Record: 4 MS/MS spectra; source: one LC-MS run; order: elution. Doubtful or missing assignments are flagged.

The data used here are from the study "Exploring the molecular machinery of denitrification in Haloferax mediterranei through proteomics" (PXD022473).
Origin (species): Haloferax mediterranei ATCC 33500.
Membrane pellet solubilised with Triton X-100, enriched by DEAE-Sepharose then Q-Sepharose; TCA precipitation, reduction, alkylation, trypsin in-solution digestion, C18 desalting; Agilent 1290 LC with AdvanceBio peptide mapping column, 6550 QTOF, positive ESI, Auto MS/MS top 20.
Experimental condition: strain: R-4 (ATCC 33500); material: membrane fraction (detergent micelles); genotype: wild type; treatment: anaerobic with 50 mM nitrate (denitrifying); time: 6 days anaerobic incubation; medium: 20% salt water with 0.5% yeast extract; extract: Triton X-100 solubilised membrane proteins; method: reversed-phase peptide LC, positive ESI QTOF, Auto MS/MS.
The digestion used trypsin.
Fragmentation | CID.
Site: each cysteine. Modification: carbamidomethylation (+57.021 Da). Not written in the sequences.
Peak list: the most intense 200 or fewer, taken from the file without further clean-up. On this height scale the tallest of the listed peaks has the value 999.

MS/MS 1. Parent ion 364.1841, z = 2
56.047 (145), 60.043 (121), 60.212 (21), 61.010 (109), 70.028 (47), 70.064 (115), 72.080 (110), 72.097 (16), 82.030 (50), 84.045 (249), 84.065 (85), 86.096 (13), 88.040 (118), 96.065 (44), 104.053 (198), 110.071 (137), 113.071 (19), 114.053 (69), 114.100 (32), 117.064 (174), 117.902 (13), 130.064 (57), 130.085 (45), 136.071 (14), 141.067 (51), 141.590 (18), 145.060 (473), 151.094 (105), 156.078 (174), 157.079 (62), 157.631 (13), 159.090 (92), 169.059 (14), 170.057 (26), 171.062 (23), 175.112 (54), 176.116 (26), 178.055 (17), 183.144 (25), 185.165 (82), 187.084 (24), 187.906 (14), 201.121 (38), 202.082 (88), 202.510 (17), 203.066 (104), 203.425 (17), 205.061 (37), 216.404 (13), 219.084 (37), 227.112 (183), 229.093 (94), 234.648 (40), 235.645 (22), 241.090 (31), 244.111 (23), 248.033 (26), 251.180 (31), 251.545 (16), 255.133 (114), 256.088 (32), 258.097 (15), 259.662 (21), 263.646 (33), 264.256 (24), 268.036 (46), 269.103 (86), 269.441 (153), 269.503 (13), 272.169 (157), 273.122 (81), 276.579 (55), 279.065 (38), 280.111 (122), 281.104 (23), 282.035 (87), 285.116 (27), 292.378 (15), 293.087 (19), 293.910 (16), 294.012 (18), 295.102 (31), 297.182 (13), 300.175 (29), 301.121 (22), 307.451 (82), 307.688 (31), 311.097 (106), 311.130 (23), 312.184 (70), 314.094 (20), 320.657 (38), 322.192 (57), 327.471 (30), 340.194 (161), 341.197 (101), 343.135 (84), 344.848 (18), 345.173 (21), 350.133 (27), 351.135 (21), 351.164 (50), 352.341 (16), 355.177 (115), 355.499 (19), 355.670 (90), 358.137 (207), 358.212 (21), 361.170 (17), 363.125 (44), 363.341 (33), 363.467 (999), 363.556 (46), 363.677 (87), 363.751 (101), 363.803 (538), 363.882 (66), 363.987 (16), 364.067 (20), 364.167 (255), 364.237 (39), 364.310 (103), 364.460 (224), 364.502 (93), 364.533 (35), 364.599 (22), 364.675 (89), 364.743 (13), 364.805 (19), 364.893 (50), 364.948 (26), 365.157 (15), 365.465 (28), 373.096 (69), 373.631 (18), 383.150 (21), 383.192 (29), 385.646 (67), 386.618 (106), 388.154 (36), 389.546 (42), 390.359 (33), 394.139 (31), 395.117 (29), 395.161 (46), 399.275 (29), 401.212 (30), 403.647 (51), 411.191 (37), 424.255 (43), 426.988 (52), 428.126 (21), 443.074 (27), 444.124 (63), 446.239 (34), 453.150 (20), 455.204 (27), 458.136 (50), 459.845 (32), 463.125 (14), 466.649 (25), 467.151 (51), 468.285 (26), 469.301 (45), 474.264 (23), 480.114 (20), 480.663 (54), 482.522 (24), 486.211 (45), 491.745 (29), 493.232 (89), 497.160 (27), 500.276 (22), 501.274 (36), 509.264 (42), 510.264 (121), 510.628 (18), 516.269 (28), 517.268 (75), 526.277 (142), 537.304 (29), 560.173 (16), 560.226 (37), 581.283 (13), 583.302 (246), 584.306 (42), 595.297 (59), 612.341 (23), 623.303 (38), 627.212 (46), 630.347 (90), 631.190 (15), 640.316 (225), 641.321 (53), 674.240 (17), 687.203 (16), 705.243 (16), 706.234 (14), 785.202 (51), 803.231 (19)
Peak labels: 156.078 is y1 +H; 227.112 is y2 +A; 340.194 is y3 +I; 526.277 is y4 +W; 263.646 is y4^2+; 583.302 is y5 +G; 640.316 is y6 +G; 145.060 is b2 +SG; 202.082 is b3 +G; 117.064 is a2; 355.177 is p-18^2+; 355.670 is p-17^2+; 60.043 is imm(S); 86.096 is imm(L/I); 110.071 is imm(H); 159.090 is imm(W); 584.306 is y5 iso1; 641.321 is y6 iso1
Possible identities:
1. SGGWIAH	0.90
Intensity explained: 20%
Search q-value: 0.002
Source protein: Citrate synthase (citZ, I3R1Q7)
Location: 342-348
Taxon: Haloferax mediterranei
Termini: one end was not made by the enzyme

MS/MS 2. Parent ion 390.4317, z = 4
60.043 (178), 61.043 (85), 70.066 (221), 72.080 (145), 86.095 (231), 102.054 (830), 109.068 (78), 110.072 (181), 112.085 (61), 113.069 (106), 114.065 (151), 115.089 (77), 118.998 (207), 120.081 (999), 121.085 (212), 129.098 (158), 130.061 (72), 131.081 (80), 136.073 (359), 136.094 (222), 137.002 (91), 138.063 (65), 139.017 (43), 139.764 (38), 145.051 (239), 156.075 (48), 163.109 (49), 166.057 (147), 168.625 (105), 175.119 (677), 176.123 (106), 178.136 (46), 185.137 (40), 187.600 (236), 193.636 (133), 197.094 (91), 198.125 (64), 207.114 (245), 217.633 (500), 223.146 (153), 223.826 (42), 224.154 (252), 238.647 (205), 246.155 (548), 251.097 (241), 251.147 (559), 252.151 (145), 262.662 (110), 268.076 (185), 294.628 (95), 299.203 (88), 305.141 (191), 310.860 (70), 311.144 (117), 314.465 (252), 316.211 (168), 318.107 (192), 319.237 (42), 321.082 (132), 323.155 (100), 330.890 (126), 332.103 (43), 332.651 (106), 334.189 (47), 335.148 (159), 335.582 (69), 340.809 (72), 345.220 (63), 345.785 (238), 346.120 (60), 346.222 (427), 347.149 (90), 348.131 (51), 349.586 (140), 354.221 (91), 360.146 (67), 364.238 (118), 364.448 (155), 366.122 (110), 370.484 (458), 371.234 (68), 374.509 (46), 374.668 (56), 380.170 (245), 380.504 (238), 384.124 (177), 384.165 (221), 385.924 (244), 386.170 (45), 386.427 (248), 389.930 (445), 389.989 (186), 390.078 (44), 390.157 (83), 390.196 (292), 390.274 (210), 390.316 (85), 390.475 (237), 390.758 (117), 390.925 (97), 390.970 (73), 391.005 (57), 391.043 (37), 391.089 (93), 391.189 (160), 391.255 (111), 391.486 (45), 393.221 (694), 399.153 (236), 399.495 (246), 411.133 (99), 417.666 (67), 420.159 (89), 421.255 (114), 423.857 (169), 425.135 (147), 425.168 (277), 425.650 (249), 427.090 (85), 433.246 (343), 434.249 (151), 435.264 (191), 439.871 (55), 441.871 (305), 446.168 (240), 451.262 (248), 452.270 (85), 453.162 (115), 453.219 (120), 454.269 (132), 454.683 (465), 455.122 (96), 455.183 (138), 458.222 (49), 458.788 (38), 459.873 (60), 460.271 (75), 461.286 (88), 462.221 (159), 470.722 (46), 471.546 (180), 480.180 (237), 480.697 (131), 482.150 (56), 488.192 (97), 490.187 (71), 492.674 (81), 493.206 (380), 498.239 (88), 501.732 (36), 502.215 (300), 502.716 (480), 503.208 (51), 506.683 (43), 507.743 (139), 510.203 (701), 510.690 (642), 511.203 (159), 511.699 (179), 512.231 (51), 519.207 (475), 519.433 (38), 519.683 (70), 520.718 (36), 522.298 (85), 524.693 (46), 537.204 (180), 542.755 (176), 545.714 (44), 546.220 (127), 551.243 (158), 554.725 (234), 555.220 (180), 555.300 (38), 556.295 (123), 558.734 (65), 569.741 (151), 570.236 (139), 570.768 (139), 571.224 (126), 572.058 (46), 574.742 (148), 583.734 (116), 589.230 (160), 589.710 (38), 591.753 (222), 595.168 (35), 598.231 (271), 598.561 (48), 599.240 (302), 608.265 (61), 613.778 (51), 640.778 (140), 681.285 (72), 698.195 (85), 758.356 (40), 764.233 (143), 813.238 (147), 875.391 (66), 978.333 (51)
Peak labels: 175.119 is y1 +R; 246.155 is y2 +A; 393.221 is y3 +F; 556.295 is y4 +Y; 454.683 is y7^2+ +AQD[Cation:Ca]; 519.207 is y8^2+ +E; 554.725 is y9^2+ +A; 598.231 is y10^2+ +S; 251.147 is b2 +HL; 364.238 is b3 +L; 451.262 is b4 +S; 522.298 is b5 +A; 502.215 is b9^2+; 583.734 is b10^2+ +Y; 446.168 is y7-17^2+; 510.203 is y8-18^2+; 510.690 is y8-17^2+; 545.714 is y9-18^2+; 589.230 is y10-18^2+; 346.222 is b3-18; 493.206 is b9-18^2+; 574.742 is b10-18^2+; 385.924 is p-18^4+; 386.170 is p-17^4+; 86.095 is imm(L/I); 102.054 is imm(E); 110.072 is imm(H); 112.085 is imm(R-17); 120.081 is imm(F); 136.073 is imm(Y); 121.085 is imm(F) iso1; 176.123 is y1 iso1; 252.151 is b2 iso1; 452.270 is b4 iso1; 455.183 is y7^2+ iso1
Possible identities:
1. HLLSAEAQDYFAR + a calcium ion in place of two protons (+37.947 Da) (site open)	0.90
Source protein: ABC-type iron(III) transport system,substrate-binding protein (sfuA, I3R5I9)
Location: 325-337
Taxon: Haloferax mediterranei

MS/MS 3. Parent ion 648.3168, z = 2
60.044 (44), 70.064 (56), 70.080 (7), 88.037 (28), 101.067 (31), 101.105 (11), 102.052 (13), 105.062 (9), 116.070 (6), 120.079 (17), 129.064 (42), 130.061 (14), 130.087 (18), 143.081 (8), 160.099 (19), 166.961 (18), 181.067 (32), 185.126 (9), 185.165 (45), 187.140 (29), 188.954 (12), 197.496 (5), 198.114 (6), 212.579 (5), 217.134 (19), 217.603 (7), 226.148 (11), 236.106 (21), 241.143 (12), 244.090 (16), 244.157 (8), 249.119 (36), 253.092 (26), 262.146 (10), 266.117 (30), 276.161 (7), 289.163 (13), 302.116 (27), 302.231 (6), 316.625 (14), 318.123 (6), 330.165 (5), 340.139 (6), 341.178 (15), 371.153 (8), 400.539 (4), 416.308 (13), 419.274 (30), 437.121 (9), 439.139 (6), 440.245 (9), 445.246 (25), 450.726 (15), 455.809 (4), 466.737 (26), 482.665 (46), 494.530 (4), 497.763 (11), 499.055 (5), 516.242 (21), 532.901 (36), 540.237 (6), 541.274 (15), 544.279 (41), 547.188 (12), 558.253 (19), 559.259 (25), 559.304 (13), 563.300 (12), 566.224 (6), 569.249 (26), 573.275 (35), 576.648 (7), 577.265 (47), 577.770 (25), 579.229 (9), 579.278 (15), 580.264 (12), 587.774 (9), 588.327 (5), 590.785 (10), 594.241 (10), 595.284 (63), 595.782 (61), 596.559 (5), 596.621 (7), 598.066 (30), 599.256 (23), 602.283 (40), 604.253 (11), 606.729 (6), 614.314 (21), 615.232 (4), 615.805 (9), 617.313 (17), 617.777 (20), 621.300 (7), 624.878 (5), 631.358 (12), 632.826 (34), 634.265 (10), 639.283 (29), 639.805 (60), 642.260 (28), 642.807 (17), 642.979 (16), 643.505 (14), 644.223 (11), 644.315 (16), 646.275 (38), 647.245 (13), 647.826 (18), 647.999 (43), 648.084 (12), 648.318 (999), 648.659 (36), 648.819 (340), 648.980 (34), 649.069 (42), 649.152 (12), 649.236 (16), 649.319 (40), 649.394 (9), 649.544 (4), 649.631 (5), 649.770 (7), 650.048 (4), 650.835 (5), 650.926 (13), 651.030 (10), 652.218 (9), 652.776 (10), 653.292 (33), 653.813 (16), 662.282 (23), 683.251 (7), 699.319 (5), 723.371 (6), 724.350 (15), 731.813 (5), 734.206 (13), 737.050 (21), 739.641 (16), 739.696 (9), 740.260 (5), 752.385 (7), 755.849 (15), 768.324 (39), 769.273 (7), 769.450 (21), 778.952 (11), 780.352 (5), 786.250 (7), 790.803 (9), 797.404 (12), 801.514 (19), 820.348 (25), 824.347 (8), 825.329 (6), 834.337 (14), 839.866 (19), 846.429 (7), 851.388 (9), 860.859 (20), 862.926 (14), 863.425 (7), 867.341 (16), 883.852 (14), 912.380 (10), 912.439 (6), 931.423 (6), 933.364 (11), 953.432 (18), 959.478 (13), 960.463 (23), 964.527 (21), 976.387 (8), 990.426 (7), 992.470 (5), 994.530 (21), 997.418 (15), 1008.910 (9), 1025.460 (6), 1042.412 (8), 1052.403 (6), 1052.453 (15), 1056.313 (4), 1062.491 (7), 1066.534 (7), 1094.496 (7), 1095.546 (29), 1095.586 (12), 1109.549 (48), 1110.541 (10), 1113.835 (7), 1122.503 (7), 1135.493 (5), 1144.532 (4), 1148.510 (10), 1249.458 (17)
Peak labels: -
Possible identities: no confident match

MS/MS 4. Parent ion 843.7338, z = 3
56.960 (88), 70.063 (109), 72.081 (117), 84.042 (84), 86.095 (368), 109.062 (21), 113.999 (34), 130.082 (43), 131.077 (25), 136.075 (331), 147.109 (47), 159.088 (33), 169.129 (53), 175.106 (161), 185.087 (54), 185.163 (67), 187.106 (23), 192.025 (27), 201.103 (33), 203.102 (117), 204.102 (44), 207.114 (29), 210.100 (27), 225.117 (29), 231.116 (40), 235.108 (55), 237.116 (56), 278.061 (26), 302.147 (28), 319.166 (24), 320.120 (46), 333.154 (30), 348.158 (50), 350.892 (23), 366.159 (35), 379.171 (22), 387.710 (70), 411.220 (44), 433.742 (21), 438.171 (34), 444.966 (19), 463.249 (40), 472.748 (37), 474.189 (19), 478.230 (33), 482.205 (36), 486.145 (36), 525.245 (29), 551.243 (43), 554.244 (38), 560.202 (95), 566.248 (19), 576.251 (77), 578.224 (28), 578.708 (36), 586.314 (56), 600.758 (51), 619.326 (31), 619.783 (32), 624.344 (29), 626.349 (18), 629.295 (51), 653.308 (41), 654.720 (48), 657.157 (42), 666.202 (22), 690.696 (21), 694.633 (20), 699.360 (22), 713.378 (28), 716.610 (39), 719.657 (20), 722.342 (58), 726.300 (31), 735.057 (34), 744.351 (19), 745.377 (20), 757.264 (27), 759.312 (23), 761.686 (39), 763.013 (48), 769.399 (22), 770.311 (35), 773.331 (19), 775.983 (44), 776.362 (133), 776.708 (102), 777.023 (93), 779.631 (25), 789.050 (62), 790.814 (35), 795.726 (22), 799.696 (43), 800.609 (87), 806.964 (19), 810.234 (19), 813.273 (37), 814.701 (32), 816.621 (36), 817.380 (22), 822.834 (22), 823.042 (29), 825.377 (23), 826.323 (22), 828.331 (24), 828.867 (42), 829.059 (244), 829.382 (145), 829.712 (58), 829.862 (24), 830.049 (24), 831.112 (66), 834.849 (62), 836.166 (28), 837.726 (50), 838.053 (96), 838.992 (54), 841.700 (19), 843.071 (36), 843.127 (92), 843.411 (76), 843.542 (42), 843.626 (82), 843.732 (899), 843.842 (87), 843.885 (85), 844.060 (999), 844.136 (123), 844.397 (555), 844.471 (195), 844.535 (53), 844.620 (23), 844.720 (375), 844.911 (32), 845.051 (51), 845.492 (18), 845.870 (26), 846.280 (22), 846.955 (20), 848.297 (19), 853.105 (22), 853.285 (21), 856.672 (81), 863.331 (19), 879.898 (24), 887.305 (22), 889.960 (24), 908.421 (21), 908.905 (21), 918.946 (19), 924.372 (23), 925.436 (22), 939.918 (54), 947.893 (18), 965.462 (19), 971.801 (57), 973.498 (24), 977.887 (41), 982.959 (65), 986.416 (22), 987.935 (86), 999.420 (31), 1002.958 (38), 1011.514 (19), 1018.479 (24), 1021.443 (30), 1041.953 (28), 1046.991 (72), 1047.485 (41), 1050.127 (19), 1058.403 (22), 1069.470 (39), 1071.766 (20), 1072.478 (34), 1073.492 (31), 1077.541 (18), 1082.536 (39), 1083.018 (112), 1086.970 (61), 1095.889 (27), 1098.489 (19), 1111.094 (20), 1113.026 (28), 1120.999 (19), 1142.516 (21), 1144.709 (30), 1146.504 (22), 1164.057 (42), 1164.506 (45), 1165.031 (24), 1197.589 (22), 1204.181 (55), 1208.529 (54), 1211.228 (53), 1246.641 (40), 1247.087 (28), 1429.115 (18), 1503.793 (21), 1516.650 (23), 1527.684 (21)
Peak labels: -
Possible identities: not identified